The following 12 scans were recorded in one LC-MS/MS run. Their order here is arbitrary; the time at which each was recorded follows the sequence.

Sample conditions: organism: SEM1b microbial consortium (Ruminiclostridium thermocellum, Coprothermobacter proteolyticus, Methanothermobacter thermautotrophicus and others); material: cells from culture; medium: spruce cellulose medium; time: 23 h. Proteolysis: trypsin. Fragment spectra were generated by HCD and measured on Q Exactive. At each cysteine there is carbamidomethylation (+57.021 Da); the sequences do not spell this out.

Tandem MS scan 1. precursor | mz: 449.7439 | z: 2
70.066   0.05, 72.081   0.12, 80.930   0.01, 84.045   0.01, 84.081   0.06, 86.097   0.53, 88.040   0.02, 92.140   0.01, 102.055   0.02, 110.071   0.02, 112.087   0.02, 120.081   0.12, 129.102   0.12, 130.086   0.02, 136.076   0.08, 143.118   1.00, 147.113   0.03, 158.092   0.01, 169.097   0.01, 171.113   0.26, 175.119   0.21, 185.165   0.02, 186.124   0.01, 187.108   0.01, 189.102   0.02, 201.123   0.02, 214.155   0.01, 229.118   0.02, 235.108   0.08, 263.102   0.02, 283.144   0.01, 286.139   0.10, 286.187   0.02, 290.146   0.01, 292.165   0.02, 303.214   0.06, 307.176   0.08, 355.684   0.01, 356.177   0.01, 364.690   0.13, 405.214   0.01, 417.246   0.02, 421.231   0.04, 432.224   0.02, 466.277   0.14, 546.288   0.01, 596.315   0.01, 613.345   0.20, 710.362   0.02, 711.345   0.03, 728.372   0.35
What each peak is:
y1	175.119
y2	303.214
y3	466.277
y4	613.345
y4++	307.176
y5	728.372
y5++	364.690
y6++	421.231
b2	171.113
b3	286.139
y1-NH3	158.092
y2-NH3	286.187
y4-NH3	596.315
y5-H2O	710.362
y5-NH3	711.345
y5-H2O++	355.684
y5-NH3++	356.177
a2	143.118
int LD-CO	201.123
int LD	229.118
int DF-CO	235.108
int DF	263.102
int YK	292.165
immonium K-NH3	84.081
immonium L/I	86.097
immonium D	88.040
immonium R-NH3	112.087
immonium F	120.081
immonium Y	136.076
Assignment: GLDFYKR
Certainty: 99%
RT: 19.5 min

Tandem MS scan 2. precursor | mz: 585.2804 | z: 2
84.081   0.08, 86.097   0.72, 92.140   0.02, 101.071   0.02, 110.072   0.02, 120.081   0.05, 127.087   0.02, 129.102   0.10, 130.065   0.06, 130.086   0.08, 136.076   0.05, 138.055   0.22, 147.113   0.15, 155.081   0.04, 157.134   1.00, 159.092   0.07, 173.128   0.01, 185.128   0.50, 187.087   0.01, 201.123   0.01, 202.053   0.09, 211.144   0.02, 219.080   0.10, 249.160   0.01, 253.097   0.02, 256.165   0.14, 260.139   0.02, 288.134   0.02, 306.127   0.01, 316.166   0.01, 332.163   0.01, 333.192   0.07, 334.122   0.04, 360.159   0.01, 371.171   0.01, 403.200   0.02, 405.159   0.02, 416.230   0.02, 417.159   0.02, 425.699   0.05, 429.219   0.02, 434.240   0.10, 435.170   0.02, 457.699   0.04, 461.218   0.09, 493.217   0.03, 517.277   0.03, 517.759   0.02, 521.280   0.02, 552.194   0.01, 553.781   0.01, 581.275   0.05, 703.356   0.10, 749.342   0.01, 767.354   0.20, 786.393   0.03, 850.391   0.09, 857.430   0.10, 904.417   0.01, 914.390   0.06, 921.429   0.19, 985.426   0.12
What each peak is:
y1	147.113
y2	333.192
y3	434.240
y4	581.275
y5	767.354
y6	914.390
y6++	457.699
y7	985.426
y7++	493.217
b2	185.128
b3	256.165
b4	403.200
y1-H2O	129.102
y1-NH3	130.086
y2-NH3	316.166
y3-H2O	416.230
y4-CH4SO	517.277
y5-CH4SO	703.356
y5-H2O	749.342
y6-CH4SO	850.391
y6-CH4SO++	425.699
y7-CH4SO	921.429
y7-CH4SO++	461.218
a2	157.134
int AM[Oxidation]	219.080
int TW-CO	260.139
int TW	288.134
int M[Oxidation]W-CO	306.127
int LAM[Oxidation]	332.163
int M[Oxidation]W	334.122
int AM[Oxidation]W	405.159
int WM[Oxidation]T-H2O	417.159
int WM[Oxidation]T	435.170
int AM[Oxidation]WM[Oxidation]	552.194
immonium K-NH3	84.081
immonium L/I	86.097
immonium W	159.092
Assignment: ALAM[Oxidation]WM[Oxidation]TWK
Certainty: 99%
RT: 34.4 min

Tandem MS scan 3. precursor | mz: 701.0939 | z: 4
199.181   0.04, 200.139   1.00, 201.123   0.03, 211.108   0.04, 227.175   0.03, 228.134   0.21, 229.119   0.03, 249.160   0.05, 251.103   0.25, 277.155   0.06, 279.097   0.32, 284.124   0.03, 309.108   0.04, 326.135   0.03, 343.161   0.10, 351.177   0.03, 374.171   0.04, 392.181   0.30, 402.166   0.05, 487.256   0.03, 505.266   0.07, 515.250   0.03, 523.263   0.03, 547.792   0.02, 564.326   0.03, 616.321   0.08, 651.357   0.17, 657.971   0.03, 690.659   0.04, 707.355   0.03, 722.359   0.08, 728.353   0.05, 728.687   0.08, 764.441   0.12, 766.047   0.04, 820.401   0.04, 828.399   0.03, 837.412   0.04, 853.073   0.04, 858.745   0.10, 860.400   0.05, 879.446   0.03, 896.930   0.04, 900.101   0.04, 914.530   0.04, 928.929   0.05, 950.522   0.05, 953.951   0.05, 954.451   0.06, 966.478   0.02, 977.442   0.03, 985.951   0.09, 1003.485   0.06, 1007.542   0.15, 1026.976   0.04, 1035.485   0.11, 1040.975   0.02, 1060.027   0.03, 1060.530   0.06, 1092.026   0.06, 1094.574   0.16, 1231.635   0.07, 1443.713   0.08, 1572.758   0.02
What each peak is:
y4	564.326
y5	651.357
y6	764.441
y7	950.522
y8	1007.542
y9	1094.574
y9++	547.792
y10	1231.635
y10++	616.321
y12	1443.713
y12++	722.359
y13	1572.758
y14++	860.400
y15++	928.929
y16++	985.951
y17++	1035.485
y17+++	690.659
y18++	1092.026
y19+++	766.047
y20+++	820.401
y21+++	858.745
b2	228.134
b3	343.161
b12++	728.353
y14-CH4SO++	828.399
y15-CH4SO++	896.930
y16-CH4SO++	953.951
y16-NH3++	977.442
y17-CH4SO++	1003.485
y17-NH3++	1026.976
y18-CH4SO++	1060.027
b2-NH3	211.108
b3-NH3	326.135
a2	200.139
int LI-CO	199.181
int IS	201.123
int LI	227.175
int ID	229.119
int YL-CO	249.160
int DY-CO	251.103
int YL	277.155
int DY	279.097
int VNH	351.177
int IDY	392.181
int IDYL	505.266
y16-CH4SO++ iso1	954.451
y18-CH4SO++ iso1	1060.530
Assignment: NIDYLIVNHM[Oxidation]EPDHSGWISNFRK
Certainty: 99%
RT: 35.8 min

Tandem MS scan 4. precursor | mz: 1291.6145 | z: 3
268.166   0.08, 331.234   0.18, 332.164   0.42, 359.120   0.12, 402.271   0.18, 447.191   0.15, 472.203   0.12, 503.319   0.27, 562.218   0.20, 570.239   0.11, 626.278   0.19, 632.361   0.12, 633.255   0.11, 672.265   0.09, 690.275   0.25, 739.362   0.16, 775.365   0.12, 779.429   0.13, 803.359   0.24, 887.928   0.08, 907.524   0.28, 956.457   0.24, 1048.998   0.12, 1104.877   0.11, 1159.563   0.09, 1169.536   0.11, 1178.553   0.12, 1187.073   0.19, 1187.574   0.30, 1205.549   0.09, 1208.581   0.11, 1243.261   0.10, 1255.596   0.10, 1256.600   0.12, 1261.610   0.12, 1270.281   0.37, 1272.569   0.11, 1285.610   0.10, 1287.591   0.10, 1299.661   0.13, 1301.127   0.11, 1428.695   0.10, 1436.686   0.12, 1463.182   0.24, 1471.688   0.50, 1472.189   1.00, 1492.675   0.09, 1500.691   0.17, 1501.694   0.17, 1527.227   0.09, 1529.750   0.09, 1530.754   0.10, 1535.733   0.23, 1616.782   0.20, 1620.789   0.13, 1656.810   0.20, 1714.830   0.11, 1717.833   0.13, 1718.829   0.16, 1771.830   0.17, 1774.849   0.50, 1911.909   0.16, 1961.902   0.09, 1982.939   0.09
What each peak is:
y3	331.234
y4	402.271
y5	503.319
y6	632.361
y7	779.429
y8	907.524
y11	1299.661
y12	1428.695
y13	1529.750
y14	1616.782
y15	1717.833
y16	1774.849
y16++	887.928
y17	1911.909
y17++	956.457
y18	1982.939
y19++	1048.998
y21++	1187.073
y23++	1301.127
y26++	1471.688
y27++	1535.733
y29++	1620.789
b3	332.164
b4	447.191
b5	562.218
b6	633.255
b7	690.275
b8	803.359
b12	1272.569
b14	1500.691
b18	1961.902
b24++	1287.591
y21-NH3++	1178.553
y26-NH3++	1463.182
y27-NH3++	1527.227
b3-CH4SO	268.166
b7-CH4SO	626.278
b7-H2O	672.265
b8-CH4SO	739.362
b12-CH4SO	1208.581
b14-CH4SO	1436.686
a8	775.365
prec-CH4SO+++	1270.281
prec-H2O+++	1285.610
int DDAG	359.120
int PEDID	570.239
y21++ iso1	1187.574
y26++ iso1	1472.189
b14 iso1	1501.694
y13 iso1	1530.754
y15 iso1	1718.829
Assignment: M[Oxidation]AIDDAGIKPEDIDYINAHGTSTEYNDKFETAAIK
Certainty: 99%
RT: 37.0 min

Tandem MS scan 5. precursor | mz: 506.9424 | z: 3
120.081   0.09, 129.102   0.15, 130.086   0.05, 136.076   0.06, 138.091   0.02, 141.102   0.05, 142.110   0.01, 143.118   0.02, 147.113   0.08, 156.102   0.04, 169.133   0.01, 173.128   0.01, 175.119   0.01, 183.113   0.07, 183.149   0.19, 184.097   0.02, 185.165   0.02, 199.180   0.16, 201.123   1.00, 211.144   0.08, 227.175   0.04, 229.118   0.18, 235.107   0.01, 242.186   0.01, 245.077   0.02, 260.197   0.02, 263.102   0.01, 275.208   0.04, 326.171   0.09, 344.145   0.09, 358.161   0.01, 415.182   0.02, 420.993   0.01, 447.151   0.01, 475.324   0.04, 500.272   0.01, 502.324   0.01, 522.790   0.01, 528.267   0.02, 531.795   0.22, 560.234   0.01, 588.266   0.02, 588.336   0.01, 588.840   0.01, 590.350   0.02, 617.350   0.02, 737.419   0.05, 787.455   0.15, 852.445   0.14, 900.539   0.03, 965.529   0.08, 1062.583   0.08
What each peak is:
y1	147.113
y2	275.208
y4	475.324
y5	590.350
y6	737.419
y7	852.445
y8	965.529
y9	1062.583
y9++	531.795
y10++	588.336
b2	229.118
b3	344.145
y1-H2O	129.102
y1-NH3	130.086
y9-H2O++	522.790
a2	201.123
int LP-CO	183.149
int LP	211.144
int DF-CO	235.107
int LK	242.186
int DF	263.102
int DLP	326.171
int PLDFD	588.266
immonium F	120.081
y10++ iso1	588.840
Assignment: DLDLPLDFDSLKK
Certainty: 99%
RT: 50.6 min

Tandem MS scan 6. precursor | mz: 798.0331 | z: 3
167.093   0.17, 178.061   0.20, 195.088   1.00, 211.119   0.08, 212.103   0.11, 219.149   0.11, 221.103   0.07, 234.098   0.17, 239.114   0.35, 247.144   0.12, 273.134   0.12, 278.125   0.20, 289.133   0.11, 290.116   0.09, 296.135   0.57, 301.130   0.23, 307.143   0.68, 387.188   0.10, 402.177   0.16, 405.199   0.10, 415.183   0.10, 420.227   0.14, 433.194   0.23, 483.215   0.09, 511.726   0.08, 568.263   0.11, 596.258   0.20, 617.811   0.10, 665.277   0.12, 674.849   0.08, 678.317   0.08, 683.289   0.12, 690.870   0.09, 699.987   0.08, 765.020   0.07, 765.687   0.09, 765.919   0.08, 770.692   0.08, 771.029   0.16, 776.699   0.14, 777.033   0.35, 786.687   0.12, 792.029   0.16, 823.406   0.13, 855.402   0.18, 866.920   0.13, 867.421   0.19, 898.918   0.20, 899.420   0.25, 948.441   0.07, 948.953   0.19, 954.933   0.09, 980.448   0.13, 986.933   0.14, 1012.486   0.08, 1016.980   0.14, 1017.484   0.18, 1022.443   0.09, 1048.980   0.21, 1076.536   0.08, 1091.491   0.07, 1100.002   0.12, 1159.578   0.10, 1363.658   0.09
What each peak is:
y2	307.143
y3	420.227
y5	678.317
y8	1076.536
y14++	855.402
y15++	898.918
y16++	980.448
y17++	1048.980
b2	195.088
b3	296.135
b4	433.194
b5	596.258
b6	683.289
b9++	483.215
b10	1022.443
b10++	511.726
b17++	986.933
y2-H2O	289.133
y2-NH3	290.116
y9-CH4SO	1159.578
y11-CH4SO	1363.658
y14-CH4SO++	823.406
y15-CH4SO++	866.920
y17-CH4SO++	1016.980
b3-H2O	278.125
b4-H2O	415.183
b6-H2O	665.277
a2	167.093
a4	405.199
a5	568.263
prec-CH4SO+++	776.699
prec-H2O+++	792.029
int HT-CO	211.119
int PN	212.103
int HT-H2O	221.103
int HT	239.114
int HY-CO	273.134
int HY	301.130
int THY	402.177
prec-CH4SO+++ iso1	777.033
y15-CH4SO++ iso1	867.421
y15++ iso1	899.420
y17-CH4SO++ iso1	1017.484
Assignment: GHTHYSPNAGFM[Oxidation]ELREEICK
Certainty: 99%
RT: 26.4 min

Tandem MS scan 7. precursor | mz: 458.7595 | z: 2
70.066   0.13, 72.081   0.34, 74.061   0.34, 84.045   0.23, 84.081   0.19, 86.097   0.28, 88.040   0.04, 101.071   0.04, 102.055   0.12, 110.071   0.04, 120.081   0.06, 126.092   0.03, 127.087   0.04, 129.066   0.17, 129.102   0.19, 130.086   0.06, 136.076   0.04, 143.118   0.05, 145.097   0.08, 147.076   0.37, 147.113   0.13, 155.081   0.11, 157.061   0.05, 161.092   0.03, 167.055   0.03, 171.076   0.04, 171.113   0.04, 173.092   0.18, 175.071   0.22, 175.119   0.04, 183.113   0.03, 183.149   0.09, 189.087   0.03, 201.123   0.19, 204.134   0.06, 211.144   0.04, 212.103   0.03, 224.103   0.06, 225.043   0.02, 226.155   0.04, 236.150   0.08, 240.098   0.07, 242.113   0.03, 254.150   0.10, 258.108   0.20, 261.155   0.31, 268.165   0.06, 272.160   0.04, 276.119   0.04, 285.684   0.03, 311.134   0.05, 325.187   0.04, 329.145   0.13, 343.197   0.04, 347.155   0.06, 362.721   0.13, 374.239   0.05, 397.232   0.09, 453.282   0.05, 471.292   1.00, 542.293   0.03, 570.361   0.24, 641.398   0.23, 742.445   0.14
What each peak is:
y1	147.113
y2	204.134
y3	261.155
y4	374.239
y5	471.292
y5++	236.150
y6	570.361
y6++	285.684
y7	641.398
y8	742.445
b2	175.071
b3	276.119
b4	347.155
y1-H2O	129.102
y1-NH3	130.086
y8-H2O++	362.721
b2-H2O	157.061
b3-H2O	258.108
b4-H2O	329.145
a2	147.076
int AV-CO	143.118
int TA-CO	145.097
int TA-H2O	155.081
int ST-CO	161.092
int ST-H2O	171.076
int AV	171.113
int TA	173.092
int PI-CO	183.149
int ST	189.087
int PI	211.144
int TAV-H2O	254.150
int AVP	268.165
int TAV	272.160
int PIGG	325.187
immonium P	70.066
immonium V	72.081
immonium T	74.061
immonium K-NH3	84.081
immonium L/I	86.097
Assignment: SSTAVPIGGK
Certainty: 99%
RT: 16.1 min

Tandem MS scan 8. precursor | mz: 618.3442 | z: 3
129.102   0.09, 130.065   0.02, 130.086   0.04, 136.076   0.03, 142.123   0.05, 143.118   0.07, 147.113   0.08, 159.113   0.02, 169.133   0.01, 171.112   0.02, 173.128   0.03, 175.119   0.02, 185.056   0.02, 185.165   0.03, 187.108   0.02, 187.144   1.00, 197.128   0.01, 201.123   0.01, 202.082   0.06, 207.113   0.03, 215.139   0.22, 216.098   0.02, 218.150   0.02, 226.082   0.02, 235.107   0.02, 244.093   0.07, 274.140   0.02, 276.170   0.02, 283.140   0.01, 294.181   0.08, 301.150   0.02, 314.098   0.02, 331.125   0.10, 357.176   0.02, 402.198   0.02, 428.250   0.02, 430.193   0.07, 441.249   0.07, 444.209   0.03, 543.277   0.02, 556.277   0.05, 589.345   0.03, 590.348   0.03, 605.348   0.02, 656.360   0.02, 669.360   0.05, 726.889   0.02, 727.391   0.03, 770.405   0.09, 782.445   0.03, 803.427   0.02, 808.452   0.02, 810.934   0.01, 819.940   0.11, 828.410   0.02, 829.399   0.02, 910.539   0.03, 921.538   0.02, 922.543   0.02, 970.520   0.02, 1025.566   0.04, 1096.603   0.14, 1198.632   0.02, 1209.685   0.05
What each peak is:
y1	147.113
y2	294.181
y3	441.249
y4	556.277
y5	669.360
y6	782.445
y7	910.539
y8	1025.566
y9	1096.603
y10	1209.685
y10++	605.348
y12++	726.889
y13++	770.405
y14++	819.940
b2	215.139
y1-H2O	129.102
y1-NH3	130.086
y2-H2O	276.170
y14-H2O++	810.934
b2-H2O	197.128
a2	187.144
int VS-CO	159.113
int VS	187.108
int SN	202.082
int NE-CO	216.098
int NE-H2O	226.082
int NE	244.093
int VSN-H2O	283.140
int VSN	301.150
int SNE	331.125
int NEI	357.176
int IADK	428.250
int VSNE	430.193
int SNEI	444.209
y12++ iso1	727.391
Assignment: TIVSNEIADKIIDFFK
Certainty: 99%
RT: 62.4 min

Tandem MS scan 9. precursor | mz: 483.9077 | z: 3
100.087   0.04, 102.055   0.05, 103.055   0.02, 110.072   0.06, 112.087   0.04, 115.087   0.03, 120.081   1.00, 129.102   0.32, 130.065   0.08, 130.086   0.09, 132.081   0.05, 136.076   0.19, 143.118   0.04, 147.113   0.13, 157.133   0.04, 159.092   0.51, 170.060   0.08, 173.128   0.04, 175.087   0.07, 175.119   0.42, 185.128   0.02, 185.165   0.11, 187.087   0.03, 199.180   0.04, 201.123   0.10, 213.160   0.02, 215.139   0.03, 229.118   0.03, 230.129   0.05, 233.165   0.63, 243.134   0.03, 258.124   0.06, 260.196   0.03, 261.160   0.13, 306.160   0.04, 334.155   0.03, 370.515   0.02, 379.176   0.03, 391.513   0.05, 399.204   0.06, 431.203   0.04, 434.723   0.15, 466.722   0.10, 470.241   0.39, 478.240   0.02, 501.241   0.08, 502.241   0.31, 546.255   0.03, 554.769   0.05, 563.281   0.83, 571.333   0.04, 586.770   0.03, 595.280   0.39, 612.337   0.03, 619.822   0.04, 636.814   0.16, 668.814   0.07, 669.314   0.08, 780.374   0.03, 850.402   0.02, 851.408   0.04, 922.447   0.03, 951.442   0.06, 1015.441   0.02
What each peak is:
y1	175.119
y4	501.241
y7++	431.203
y8++	466.722
y9++	502.241
y10++	595.280
y11++	668.814
b2	261.160
y7-CH4SO++	399.204
y8-CH4SO++	434.723
y9-CH4SO++	470.241
y10-CH4SO++	563.281
y10-NH3++	586.770
y11-CH4SO++	636.814
a2	233.165
int WA-CO	230.129
int WA	258.124
int FW-CO	306.160
int FW	334.155
immonium R-NH3	112.087
immonium F	120.081
immonium W	159.092
y11++ iso1	669.314
Assignment: LFWAAGM[Oxidation]RPNDR
Certainty: 99%
RT: 24.5 min

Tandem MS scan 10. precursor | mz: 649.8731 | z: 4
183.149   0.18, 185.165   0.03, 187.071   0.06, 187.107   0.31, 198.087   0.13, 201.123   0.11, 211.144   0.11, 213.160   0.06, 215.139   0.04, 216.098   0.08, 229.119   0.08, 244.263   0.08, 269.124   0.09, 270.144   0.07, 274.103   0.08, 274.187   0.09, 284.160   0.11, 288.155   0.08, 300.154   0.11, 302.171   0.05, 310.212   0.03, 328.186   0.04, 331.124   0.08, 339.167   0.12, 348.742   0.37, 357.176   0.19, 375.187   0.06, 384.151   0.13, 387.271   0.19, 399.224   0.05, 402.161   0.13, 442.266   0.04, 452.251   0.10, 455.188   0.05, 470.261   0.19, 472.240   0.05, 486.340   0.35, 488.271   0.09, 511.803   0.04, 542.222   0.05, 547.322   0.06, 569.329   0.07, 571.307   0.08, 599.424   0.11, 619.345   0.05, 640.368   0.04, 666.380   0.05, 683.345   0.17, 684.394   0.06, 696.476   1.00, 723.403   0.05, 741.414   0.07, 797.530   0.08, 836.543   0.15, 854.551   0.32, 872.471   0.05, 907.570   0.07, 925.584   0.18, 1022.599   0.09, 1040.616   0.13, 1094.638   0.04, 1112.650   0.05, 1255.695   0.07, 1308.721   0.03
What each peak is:
y2	274.187
y3	387.271
y4	486.340
y5	599.424
y6	696.476
y6++	348.742
y7	797.530
y8	854.551
y9	925.584
y10	1040.616
y13	1255.695
b2	187.107
b3	288.155
b4	375.187
b5	488.271
y8-H2O	836.543
y9-H2O	907.570
y10-H2O	1022.599
y10-H2O++	511.803
y11-H2O++	547.322
y13-H2O++	619.345
y14-H2O	1308.721
b3-H2O	270.144
b4-H2O	357.176
b5-H2O	470.261
b6-H2O	569.329
b7-H2O	640.368
b8-H2O	741.414
int PI-CO	183.149
int IV-CO	185.165
int AD	187.071
int AGS-H2O	198.087
int VT	201.123
int PI	211.144
int IV	213.160
int TL	215.139
int AGS	216.098
int DL	229.119
int SAD	274.103
int TSI-H2O	284.160
int LAD	300.154
int TSI	302.171
int PIV	310.212
int DLV	328.186
int GSAD	331.124
int ADLV	399.224
Assignment: SVTSIVATLADLVAGSADAGTPIVLVR
Certainty: 99%
RT: 82.1 min

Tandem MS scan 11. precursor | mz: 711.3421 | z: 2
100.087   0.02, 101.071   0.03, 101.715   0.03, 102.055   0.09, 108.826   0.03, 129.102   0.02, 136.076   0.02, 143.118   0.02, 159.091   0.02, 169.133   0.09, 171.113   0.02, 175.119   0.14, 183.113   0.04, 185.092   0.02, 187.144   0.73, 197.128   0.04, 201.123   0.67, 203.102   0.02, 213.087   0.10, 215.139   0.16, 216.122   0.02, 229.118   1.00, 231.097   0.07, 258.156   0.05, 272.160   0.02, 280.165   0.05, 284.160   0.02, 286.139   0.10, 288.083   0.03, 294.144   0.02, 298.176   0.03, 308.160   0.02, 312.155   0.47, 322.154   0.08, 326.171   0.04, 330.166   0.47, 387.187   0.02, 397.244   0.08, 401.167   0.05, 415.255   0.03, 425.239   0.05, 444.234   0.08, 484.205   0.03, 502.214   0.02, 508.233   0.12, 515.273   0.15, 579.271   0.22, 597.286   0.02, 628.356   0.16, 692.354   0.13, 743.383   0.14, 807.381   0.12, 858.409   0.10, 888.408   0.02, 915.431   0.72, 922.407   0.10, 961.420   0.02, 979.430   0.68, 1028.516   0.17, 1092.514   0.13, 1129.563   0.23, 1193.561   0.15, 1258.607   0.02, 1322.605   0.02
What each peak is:
y1	175.119
y2	322.154
y3	508.233
y4	579.271
y5	692.354
y6	807.381
y7	922.407
y8	979.430
y9	1092.514
y10	1193.561
y10++	597.286
y11	1322.605
b2	229.118
b3	330.166
y2-CH4SO	258.156
y3-CH4SO	444.234
y4-CH4SO	515.273
y5-CH4SO	628.356
y6-CH4SO	743.383
y7-CH4SO	858.409
y8-CH4SO	915.431
y8-H2O	961.420
y9-CH4SO	1028.516
y10-CH4SO	1129.563
y11-CH4SO	1258.607
b3-H2O	312.155
b4-H2O	425.239
a2	201.123
int IG-CO	143.118
int IG	171.113
int TI-CO	187.144
int TI-H2O	197.128
int ET-CO	203.102
int ET-H2O	213.087
int TI	215.139
int ET	231.097
int TIG	272.160
int IGD	286.139
int GDD	288.083
int TIGD	387.187
int IGDD	401.167
immonium E	102.055
immonium W	159.091
Assignment: VETIGDDIAWM[Oxidation]R
Certainty: 99%
RT: 35.9 min

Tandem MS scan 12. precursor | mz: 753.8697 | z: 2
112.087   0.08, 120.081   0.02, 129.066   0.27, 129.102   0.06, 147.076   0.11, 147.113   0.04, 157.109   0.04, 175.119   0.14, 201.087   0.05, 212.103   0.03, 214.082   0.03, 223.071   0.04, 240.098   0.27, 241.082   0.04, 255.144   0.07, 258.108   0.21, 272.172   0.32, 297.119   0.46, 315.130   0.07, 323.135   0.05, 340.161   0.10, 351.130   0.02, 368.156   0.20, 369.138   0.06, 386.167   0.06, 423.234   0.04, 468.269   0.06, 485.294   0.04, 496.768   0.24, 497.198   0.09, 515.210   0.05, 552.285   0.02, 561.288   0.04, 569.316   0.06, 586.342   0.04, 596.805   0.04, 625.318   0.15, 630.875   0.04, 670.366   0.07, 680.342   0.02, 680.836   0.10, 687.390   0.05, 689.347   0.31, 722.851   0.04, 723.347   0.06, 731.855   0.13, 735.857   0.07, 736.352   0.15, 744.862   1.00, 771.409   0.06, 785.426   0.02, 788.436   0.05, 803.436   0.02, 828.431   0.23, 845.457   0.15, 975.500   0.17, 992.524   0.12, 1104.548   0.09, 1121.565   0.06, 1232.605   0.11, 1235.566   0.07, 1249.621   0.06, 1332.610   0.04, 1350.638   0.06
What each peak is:
y1	175.119
y2	272.172
y4	485.294
y5	586.342
y6	687.390
y7	788.436
y8	845.457
y8++	423.234
y9	992.524
y9++	496.768
y10	1121.565
y10++	561.288
y11++	596.805
y12	1249.621
y12++	625.318
y13++	689.347
b2	258.108
b3	315.130
b4	386.167
b5	515.210
b12	1235.566
b13	1332.610
y1-H2O	157.109
y2-NH3	255.144
y4-NH3	468.269
y5-NH3	569.316
y6-NH3	670.366
y7-NH3	771.409
y8-NH3	828.431
y9-NH3	975.500
y10-NH3	1104.548
y10-H2O++	552.285
y12-NH3	1232.605
y13-H2O++	680.342
y13-NH3++	680.836
b2-H2O	240.098
b2-NH3	241.082
b3-H2O	297.119
b4-H2O	368.156
b4-NH3	369.138
b5-H2O	497.198
prec-H2O++	744.862
int GA	129.066
int AE	201.087
immonium R-NH3	112.087
immonium F	120.081
Assignment: EQGAEFGTTTGRPR
Certainty: 99%
RT: 14.2 min